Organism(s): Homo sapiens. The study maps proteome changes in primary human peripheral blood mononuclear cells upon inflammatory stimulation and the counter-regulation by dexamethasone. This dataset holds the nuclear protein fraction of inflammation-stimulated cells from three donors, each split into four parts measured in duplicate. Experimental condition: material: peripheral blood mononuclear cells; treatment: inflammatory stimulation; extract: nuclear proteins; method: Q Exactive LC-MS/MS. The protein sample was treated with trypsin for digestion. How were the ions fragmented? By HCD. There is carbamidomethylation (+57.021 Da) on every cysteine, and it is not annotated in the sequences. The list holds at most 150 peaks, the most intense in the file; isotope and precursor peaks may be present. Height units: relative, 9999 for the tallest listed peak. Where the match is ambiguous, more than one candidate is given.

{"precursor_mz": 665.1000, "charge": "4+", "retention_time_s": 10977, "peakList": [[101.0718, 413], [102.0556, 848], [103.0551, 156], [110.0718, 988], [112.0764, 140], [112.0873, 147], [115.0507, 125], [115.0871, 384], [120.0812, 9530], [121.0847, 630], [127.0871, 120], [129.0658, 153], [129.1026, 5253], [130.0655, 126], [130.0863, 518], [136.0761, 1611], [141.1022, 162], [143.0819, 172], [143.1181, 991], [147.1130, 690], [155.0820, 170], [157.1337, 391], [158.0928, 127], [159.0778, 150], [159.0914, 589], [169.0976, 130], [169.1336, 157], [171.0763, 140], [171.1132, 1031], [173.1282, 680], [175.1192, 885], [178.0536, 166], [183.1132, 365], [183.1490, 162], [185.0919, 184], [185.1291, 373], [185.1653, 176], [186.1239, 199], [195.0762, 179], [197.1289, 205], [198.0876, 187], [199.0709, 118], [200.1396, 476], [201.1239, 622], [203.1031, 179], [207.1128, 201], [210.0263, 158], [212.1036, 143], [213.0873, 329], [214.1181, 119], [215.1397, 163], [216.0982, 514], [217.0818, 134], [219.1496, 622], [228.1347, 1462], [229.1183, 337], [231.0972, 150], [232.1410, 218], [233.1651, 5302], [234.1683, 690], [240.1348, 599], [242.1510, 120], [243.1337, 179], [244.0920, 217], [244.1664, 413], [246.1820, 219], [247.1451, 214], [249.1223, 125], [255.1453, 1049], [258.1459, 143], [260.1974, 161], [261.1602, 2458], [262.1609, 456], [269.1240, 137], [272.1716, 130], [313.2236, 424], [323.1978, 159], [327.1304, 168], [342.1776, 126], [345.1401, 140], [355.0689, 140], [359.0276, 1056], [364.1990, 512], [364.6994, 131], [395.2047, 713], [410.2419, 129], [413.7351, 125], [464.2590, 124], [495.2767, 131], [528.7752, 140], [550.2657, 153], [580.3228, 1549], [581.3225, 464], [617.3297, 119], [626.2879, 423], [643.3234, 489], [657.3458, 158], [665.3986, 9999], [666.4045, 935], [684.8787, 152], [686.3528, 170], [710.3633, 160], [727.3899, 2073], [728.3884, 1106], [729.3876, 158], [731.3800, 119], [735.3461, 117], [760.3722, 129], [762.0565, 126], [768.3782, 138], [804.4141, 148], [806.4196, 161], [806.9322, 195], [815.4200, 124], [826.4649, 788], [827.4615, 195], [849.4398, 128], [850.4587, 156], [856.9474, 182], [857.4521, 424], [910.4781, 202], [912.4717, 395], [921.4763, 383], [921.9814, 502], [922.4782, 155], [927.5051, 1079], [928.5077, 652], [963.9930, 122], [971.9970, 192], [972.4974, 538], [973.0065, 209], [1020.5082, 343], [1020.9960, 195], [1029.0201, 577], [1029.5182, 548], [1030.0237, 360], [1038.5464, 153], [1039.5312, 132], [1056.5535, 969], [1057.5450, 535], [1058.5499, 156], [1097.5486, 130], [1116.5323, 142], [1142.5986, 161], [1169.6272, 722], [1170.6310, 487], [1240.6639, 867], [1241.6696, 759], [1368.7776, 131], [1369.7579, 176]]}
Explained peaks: 175.12 (y(1) +R), 232.14 (y(2) +G), 395.20 (y(3) +Y), 580.32 (y(5) +GK), 727.39 (y(6) +F), 364.20 (y(6)++), 243.13 (y(6)+++), 826.46 (y(7) +V), 413.74 (y(7)++), 927.51 (y(8) +T), 464.26 (y(8)++), 1056.55 (y(9) +E), 528.78 (y(9)++), 1169.63 (y(10) +L), 1240.66 (y(11) +A), 1368.78 (y(12) +K), 684.88 (y(12)++), 806.42 (y(14)++ +NE), 856.95 (y(15)++ +T), 921.48 (y(16)++ +E), 972.00 (y(17)++ +T), 1029.02 (y(18)++ +N), 686.35 (y(18)+++), 1142.60 (y(21)++ +GGL), 762.06 (y(21)+++), 261.16 (b(2) +LF), 1039.53 (b(19)++), 158.09 (y(1)-NH3), 710.36 (y(6)-NH3), 910.48 (y(8)-NH3), 1038.55 (y(9)-H2O), 912.47 (y(16)-H2O++), 1020.51 (y(18)-NH3++), 857.45 (b(16)-NH3++), 233.17 (a(2)), 115.05 (GG internal), 143.12 (IG-CO internal), 157.13 (AL-CO internal), 171.11 (IG internal), 173.13 (TV-CO internal), 183.11 (TV-H2O internal), 185.13 (AL internal), 186.12 (GK internal), 198.09 (NT-H2O internal), 200.14 (KA internal), 201.12 (TV internal), 203.10 (TE-CO internal), 213.09 (TE-H2O internal), 216.10 (NT internal), 219.15 (VF-CO internal), 228.13 (LN internal), 231.10 (TE internal), 240.13 (EK-H2O internal), 244.09 (NE internal), 247.15 (VF internal), 258.15 (EK internal), 313.22 (KAL internal), 327.13 (NTE-H2O internal), 342.18 (GGLN internal), 345.14 (NTE internal), 102.06 (imm E), 112.09 (imm R-NH3), 120.08 (imm F), 136.08 (imm Y), 121.08 (imm F isotope), 234.17 (a(2) isotope), 262.16 (b(2) isotope), 364.70 (y(6)++ isotope), 581.32 (y(5) isotope), 728.39 (y(6) isotope), 729.39 (y(6) 2nd isotope), 827.46 (y(7) isotope), 921.98 (y(16)++ isotope), 922.48 (y(16)++ 2nd isotope), 928.51 (y(8) isotope), 1029.52 (y(18)++ isotope), 1030.02 (y(18)++ 2nd isotope), 1170.63 (y(10) isotope), 1241.67 (y(11) isotope)
Proposed peptides:
- LFIGGLNTETNEKALETVFGKYGR 0.90
Modified residues: none
Calculated monoisotopic mass: 2656.3861 Da
Mass error: -5.7 ppm
Backbone bonds with an ion: 18 of 23
From protein: RNA binding motif protein, X-linked-like-1 (RBMXL1, Q96E39)
Neutral mass: 2656.371 Da
Residues the ladder does not order: L1-F2, G4-L6, N11-E12, G20-K21